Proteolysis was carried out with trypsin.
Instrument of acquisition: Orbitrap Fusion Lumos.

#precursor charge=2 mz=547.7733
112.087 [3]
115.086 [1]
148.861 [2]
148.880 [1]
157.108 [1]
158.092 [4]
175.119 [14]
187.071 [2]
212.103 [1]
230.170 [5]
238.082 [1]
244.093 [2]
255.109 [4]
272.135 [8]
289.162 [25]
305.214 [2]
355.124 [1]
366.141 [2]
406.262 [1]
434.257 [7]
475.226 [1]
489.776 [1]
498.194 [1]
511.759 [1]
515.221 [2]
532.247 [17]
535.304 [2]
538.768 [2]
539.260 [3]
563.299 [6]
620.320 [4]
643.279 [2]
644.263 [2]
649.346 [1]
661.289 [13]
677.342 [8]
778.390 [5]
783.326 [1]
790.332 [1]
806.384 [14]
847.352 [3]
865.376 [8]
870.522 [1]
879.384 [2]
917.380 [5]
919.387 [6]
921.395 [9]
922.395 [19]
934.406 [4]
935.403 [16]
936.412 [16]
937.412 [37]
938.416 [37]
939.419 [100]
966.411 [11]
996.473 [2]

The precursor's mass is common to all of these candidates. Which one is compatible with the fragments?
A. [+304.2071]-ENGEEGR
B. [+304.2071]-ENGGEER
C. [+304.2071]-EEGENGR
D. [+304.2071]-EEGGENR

Option D: [+304.2071]-EEGGENR. Number of matched b and y ions: 3 for A, 3 for B, 7 for C and 10 for D.

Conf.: 0.99
Fragment annotation: 289.16 = y2 | 532.25 = y5 | 175.12 = y1 | 806.38 = b5 | 661.29 = y6 | 272.14 = y2-NH3 | 677.34 = b4 | 434.26 = b1 | 563.30 = b2 | 778.39 = a5 | 620.32 = b3 | 158.09 = y1-NH3 | 539.26 = parent-NH3++ | 112.09 = imm(R-NH3) | 515.22 = y5-NH3 | 538.77 = parent-H2O++ | 644.26 = y6-NH3 | 305.21 = intact tag | 643.28 = y6-H2O | 244.09 = internal-EGG | 535.30 = a2 | 475.23 = y4 | 649.35 = a4 | 157.11 = y1-H2O | 406.26 = a1